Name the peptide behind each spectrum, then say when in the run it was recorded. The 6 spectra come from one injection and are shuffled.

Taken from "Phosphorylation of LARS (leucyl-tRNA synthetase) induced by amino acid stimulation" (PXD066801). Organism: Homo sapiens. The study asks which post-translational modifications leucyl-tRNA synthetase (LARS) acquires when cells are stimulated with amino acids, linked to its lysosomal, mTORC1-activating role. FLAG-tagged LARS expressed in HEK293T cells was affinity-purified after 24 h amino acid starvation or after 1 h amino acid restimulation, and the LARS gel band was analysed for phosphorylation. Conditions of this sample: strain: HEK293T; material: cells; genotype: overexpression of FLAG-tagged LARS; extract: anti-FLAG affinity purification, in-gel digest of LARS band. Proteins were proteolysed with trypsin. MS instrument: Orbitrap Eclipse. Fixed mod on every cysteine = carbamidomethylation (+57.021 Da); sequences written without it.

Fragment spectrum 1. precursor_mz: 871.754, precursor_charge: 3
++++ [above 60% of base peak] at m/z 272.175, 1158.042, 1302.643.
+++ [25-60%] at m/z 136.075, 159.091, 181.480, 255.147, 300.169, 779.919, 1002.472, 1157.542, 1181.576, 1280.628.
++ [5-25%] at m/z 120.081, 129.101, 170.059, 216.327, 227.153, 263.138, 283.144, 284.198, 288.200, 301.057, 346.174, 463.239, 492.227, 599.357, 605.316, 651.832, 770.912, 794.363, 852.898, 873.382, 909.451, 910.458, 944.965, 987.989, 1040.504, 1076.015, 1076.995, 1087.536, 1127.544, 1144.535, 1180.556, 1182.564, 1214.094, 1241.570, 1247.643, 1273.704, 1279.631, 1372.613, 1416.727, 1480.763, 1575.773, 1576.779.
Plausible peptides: {"WLYFDALECLPEDKEVLTEDK": "99%"}
Annotation:
272.175 → a2
1158.042 → y19²⁺ M+1
1302.643 → y11
300.169 → b2
1157.542 → y19²⁺
159.091 → imm. W
136.075 → imm. Y
1002.472 → y17²⁺
1076.015 → y18²⁺
944.965 → y16²⁺
1576.779 → y13 M+1
492.227 → y4
1214.094 → y20²⁺
852.898 → y14²⁺
605.316 → y5
651.832 → y11²⁺
1575.773 → y13
463.239 → b3
909.451 → b7
120.081 → imm. F
129.101 → y1-H2O
RT (min): 122.7

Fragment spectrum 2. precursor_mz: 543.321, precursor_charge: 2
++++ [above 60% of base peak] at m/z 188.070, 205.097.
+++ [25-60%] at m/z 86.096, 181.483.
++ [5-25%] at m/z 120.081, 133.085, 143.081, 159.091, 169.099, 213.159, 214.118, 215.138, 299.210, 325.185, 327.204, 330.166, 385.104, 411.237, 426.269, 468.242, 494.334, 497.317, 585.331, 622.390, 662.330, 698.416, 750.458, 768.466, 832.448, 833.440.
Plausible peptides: {"AAALVLQTIW": "99%"}
Annotation:
205.097 → y1
86.096 → imm. L/I
214.118 → b3
327.204 → b4
426.269 → b5
143.081 → b2
768.466 → b8
159.091 → imm. W
RT (min): 127.6

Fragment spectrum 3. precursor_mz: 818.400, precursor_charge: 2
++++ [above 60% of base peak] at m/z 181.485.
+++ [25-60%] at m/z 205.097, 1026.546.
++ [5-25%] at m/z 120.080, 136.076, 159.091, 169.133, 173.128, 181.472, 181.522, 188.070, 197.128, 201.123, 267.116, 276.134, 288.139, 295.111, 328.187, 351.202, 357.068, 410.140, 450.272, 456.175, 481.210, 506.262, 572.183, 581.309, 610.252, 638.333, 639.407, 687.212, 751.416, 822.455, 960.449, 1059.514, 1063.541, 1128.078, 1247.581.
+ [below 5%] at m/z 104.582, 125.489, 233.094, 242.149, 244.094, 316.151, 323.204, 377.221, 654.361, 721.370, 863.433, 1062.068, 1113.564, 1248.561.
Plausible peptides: {"MYDVTPPGVVMGLAW": "99%"}
Annotation:
1026.546 → y10
205.097 → y1
410.140 → b3
276.134 → y2
450.272 → internal PPGVV
351.202 → internal PPGV
1247.581 → b12
159.091 → imm. W
267.116 → a2
960.449 → b9
1059.514 → b10
581.309 → internal PPGVVM
610.252 → b5
288.139 → internal VMG
136.076 → imm. Y
295.111 → b2
242.149 → internal GLA
316.151 → internal DVT
RT (min): 138.0

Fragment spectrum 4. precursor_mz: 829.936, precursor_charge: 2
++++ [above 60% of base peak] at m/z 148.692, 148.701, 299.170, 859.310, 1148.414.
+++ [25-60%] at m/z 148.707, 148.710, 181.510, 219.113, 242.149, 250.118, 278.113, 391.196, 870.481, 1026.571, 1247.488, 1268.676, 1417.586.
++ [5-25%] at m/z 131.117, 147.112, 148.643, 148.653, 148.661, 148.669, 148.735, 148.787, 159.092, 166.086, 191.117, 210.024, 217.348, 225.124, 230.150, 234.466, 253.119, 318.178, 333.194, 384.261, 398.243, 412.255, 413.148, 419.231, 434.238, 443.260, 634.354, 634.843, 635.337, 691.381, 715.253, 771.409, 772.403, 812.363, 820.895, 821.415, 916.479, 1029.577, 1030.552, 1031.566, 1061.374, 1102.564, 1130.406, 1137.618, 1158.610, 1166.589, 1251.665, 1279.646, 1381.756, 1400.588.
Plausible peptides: {"NYLNQGVVHSITWK": "99%"}
Annotation:
1268.676 → y11
250.118 → a2
1026.571 → y9
278.113 → b2
391.196 → b3
870.481 → y7
1381.756 → y12
434.238 → y3
771.409 → y6
634.354 → y5
691.381 → y12²⁺
147.112 → y1
333.194 → y2
634.843 → y11²⁺
159.092 → imm. W
821.415 → p-NH3²⁺
RT (min): 75.2

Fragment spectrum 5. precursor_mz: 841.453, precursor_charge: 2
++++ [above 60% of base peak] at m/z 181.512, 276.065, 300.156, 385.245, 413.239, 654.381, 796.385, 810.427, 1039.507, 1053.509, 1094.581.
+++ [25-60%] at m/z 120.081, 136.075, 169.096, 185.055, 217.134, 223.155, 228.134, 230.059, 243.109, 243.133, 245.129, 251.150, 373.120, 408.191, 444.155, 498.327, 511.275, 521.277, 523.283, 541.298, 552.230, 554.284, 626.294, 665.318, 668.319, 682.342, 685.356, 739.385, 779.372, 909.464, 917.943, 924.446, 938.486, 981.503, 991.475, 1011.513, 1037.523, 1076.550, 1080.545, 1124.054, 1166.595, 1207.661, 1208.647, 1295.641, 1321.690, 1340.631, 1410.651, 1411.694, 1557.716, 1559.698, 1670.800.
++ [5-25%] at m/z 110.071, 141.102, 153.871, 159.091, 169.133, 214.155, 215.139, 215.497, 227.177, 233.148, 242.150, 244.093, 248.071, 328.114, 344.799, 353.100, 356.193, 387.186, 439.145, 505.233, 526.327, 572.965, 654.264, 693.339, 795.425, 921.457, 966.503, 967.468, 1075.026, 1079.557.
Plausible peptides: {"LEGLIQPDDLINQLT": "99%"}
Annotation:
1094.581 → b10
413.239 → b4
300.156 → b3
654.381 → b6
385.245 → a4
1076.550 → b10-H2O
243.133 → b2
498.327 → a5
1207.661 → b11
1321.690 → b12
981.503 → b9
1011.513 → y9-NH3
215.139 → a2
526.327 → b5
233.148 → y2
RT (min): 132.4

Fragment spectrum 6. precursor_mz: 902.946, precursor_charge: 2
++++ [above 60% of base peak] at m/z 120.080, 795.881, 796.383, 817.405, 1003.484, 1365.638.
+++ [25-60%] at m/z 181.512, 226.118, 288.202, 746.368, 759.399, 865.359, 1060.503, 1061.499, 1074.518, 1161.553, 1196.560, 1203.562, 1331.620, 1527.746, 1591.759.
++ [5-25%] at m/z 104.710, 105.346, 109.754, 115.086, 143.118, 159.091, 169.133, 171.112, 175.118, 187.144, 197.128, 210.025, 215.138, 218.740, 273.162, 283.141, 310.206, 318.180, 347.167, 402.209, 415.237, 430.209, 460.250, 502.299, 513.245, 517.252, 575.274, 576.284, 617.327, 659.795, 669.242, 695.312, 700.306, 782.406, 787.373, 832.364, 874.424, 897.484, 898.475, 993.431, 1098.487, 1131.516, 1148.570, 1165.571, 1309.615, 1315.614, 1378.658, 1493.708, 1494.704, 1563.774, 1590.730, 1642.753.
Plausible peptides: {"TLPQGFTWDALDLGDR": "99%"}
Annotation:
796.383 → y14²⁺ M+1
1365.638 → y12
795.881 → y14²⁺
120.080 → imm. F
1161.553 → y10
1061.499 → y9 M+1
1060.503 → y9
759.399 → y7
787.373 → y14-NH3²⁺
159.091 → imm. W
460.250 → y4
874.424 → y8
187.144 → a2
175.118 → y1
1494.704 → y13 M+1
197.128 → b2-H2O
430.209 → internal PQGF
215.138 → b2
1493.708 → y13
575.274 → y5
347.167 → y3
283.141 → internal PQG
RT (min): 121.4